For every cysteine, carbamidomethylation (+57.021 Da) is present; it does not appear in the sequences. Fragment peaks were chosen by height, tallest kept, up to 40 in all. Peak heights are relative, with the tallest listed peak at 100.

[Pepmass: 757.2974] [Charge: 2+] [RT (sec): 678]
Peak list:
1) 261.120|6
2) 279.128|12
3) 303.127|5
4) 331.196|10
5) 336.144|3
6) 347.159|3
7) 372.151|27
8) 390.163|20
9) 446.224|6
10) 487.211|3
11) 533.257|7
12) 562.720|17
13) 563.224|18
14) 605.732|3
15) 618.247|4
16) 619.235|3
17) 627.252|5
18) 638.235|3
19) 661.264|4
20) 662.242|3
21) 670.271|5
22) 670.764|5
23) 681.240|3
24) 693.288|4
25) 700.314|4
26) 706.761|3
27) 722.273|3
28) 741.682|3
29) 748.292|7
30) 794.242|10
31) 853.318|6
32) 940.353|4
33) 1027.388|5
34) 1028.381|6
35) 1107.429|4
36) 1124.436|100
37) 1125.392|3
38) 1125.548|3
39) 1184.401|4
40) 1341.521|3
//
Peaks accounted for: y3 +PSK at 331.196 | y4 +D at 446.224 | y5 +S at 533.257 | y6 +C at 693.288 | y7 +C at 853.318 | y8 +S at 940.353 | y9 +S at 1027.388 | y10 +P at 1124.436 | y10++ at 562.720 | y12++ +SQ at 670.271 | b4 at 390.163 | b5 +P at 487.211 | y11-NH3++ at 618.247 | y12-H2O++ at 661.264 | b4-H2O at 372.151 | p-H2O++ at 748.292 | y10++ iso1 at 563.224
Rank 1: SSSQPSSCCSDPSK
Est. probability: 99%
Could also be: none found
Modified residues: only the fixed ones; Elemental formula: C56H92N18O27S2; Monoisotopic mass: 1512.5821 Da; Mass error: -1.2 ppm; Intensity explained: 72%; Bonds covered: 9 of 13; Precursor neutral mass: 1512.580 Da; Residues the ladder does not order: S3-Q4, P12-K14

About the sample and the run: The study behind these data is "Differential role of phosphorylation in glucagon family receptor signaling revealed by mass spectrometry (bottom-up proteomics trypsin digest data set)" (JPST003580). The sample originates from Homo sapiens. Sample conditions: strain: FreeStyle 293-F; material: cells; treatment: glucagon (1-29); dose: 1 µM; time: 10 min. The protein sample was treated with trypsin for digestion.